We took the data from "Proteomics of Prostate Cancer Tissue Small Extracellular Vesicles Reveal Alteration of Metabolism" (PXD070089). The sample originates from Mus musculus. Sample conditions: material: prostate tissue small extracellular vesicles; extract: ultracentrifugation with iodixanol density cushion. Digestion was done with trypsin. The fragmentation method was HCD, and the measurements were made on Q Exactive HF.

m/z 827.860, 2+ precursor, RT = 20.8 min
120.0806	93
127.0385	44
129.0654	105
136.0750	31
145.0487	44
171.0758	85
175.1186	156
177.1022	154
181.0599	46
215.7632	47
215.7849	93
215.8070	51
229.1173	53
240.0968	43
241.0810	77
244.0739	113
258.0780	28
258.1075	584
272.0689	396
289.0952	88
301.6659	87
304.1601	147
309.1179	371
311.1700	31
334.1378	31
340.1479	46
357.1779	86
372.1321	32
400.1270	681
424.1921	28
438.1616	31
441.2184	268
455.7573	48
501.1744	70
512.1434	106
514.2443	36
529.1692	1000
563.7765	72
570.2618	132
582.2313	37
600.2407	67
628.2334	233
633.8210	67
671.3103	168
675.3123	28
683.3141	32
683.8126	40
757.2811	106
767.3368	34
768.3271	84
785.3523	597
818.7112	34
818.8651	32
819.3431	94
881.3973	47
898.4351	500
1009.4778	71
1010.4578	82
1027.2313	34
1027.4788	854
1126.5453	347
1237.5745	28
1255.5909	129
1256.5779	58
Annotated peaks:
175.1186: y1+
304.1601: y2+
441.2184: y3+
570.2618: y4+
671.3103: y5+
785.3523: y6+
898.4351: y7+
1027.4788: y8+
514.2443: y8++
1126.5453: y9+
563.7765: y9++
1255.5909: y10+
272.0689: b2+
400.1270: b3+
529.1692: b4+
628.2334: b5+
757.2811: b6+
424.1921: y3-NH3+
767.3368: y6-H2O+
768.3271: y6-NH3+
1010.4578: y8-NH3+
1237.5745: y10-H2O+
683.8126: y11-NH3++
512.1434: b4-NH3+
244.0739: a2+
372.1321: a3+
501.1744: a4+
600.2407: a5+
819.3431: p-NH3++
229.1173: internal-EV
240.0968: internal-QE-H2O
258.1075: internal-QE
289.0952: internal-C[Carbamidomethyl]Q
357.1779: internal-QEV
Top candidate: [Gln->pyro-Glu]-QC[Carbamidomethyl]QEVEINTEHER, 0.99
Modifications: cyclisation to pyroglutamate on the N-terminus and carbamidomethylation on C2
Molecular formula: C66H103N21O27S
Calculated monoisotopic mass: 1653.7053 Da
Intensity explained: 79%
Cleavages seen: 11 of 12
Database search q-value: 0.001
From protein: Prolactin-induced protein (Sva, E9PX96)
Residues: 81-93
Species: Mus musculus